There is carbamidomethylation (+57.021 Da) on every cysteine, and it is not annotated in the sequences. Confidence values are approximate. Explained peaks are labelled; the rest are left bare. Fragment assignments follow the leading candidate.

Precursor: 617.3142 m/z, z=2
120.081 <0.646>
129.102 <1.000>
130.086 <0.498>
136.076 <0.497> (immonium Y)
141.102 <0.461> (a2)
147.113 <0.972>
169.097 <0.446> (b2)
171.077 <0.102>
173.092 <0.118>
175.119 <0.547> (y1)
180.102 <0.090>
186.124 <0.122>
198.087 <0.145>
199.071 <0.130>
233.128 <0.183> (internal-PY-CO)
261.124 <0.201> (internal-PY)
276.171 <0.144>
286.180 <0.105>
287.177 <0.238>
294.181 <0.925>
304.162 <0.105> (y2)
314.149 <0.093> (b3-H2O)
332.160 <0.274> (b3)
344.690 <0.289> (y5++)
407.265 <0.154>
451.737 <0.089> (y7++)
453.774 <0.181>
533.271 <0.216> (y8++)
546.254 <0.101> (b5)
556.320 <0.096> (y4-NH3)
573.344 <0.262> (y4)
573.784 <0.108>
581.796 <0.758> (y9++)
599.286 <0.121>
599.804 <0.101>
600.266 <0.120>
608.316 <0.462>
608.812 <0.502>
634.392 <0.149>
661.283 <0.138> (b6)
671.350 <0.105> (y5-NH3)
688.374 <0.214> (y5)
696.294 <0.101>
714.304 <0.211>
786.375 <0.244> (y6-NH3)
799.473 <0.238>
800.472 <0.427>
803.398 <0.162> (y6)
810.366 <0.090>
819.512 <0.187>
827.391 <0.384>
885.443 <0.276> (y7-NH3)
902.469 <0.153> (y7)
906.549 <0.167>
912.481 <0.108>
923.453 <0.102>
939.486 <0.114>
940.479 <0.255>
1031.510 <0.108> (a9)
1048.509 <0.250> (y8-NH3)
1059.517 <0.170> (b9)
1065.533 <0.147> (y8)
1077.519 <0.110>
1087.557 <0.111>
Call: APYVDDLRER (prob. 99%)
Chemical formula: C53H84N16O18; Theoretical neutral mass: 1232.6149 Da; Mass error: -0.9 ppm; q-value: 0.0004; From protein: Apolipoprotein A-IV (A0A8C4DD04); Protein positions: 254-263; Measured neutral mass: 1232.614 Da; Termini: one end was not made by the enzyme; Order taken from the database: L7-R8

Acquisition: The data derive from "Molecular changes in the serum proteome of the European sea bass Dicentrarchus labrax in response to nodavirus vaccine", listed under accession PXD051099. Sample: Dicentrarchus labrax. The peptides come from proteins digested with trypsin. Which instrument? Orbitrap Exploris 480.